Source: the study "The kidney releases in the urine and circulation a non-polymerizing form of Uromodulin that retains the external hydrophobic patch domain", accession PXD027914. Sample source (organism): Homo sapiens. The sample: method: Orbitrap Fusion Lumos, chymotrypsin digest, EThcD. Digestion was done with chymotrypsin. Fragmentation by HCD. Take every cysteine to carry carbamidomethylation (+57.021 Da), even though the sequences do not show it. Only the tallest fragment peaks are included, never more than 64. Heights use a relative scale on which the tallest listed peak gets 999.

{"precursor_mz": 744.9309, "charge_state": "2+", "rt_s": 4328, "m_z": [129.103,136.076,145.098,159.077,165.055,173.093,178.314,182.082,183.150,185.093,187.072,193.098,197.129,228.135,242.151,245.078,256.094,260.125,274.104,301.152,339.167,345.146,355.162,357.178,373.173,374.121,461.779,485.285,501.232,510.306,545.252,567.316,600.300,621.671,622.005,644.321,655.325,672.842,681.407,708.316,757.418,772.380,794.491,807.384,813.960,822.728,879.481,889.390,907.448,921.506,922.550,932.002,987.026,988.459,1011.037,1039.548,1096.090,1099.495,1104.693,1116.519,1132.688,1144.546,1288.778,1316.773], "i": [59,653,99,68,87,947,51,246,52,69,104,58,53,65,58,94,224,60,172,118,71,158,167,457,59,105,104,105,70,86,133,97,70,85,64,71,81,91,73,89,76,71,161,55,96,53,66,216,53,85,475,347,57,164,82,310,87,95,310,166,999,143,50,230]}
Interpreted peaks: 173.093 y2, 260.125 y3, 357.178 y4, 567.316 y6, 485.285 b4, 681.407 b6, 794.491 b7, 922.550 b8, 461.779 b8^2, 510.306 b9^2, 1132.688 b10, 1316.773 b12, 339.167 y4-18, 1104.693 a10, 1288.778 a12
Peptide call: SRLQPVLQPLPSPG
Conf.: 99%
Other possibilities: nothing close
Calculated monoisotopic mass: 1487.8460 Da | Precursor error: +0.8 ppm | Intensity explained: 42% | Backbone bonds with an ion: 8 of 13 | Protein match: Collagen alpha-3(VI) chain (COL6A3, P12111) | Residues: 1214-1227 | Residues whose order the peaks leave open: S1-Q4, P5-V6, P13-G14